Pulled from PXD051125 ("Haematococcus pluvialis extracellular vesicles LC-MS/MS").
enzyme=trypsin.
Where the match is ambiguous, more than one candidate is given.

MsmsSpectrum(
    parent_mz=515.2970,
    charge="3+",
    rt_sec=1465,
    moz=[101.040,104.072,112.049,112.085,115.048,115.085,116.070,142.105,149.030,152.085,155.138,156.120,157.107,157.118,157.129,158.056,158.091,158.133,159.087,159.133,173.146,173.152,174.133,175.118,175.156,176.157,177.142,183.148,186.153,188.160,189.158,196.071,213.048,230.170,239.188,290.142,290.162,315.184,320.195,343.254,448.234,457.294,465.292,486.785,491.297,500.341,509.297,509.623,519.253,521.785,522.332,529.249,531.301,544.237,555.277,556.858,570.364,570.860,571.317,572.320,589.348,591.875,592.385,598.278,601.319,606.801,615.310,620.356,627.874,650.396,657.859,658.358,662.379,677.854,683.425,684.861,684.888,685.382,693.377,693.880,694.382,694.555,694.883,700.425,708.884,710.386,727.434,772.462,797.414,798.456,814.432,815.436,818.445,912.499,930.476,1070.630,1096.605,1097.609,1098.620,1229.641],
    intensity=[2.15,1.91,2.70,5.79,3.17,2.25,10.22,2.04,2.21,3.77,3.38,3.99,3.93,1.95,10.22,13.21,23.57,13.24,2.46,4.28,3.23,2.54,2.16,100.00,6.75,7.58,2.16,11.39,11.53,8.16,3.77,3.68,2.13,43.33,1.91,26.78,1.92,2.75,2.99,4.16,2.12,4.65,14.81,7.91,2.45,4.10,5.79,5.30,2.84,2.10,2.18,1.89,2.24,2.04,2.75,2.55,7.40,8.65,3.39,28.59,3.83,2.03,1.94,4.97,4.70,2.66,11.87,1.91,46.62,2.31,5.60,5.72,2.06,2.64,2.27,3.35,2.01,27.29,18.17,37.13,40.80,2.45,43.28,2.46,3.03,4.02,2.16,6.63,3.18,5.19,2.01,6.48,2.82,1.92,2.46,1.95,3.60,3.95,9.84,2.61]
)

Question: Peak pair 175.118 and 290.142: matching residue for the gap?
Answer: The separation is 115.024, consistent with aspartate (D) at residue mass 115.027.

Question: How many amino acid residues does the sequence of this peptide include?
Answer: It contains 9 residues.

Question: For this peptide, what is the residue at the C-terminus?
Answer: R (arginine).

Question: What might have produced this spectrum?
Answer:
1. (tmt)-LNDK(tmt)PLDDR (near certain)

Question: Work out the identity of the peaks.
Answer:
* 112.085 = R-NH3 immonium
* 157.107 = y_1-H2O
* 158.091 = y_1-NH3
* 175.118 = y_1
* 230.170 = whole tag
* 290.142 = y_2
* 343.254 = b_1
* 457.294 = b_2
* 465.292 = b_4++
* 486.785 = y_6++
* 509.297 = parent-H2O+++
* 509.623 = parent-NH3+++
* 570.364 = b_6++
* 570.860 = b_6++ 13C
* 572.320 = b_3
* 598.278 = y_5-NH3
* 601.319 = y_8++
* 615.310 = y_5
* 627.874 = b_7++
* 683.425 = int. DK(tmt)PL
* 685.382 = b_8++

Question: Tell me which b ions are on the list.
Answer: b1, b2, b3, b4, b6, b7 and b8.

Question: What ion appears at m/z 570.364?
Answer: The peak at m/z 570.364 is assigned to b_6++, which represents the first 6 residues (LNDKPL), charge 2+.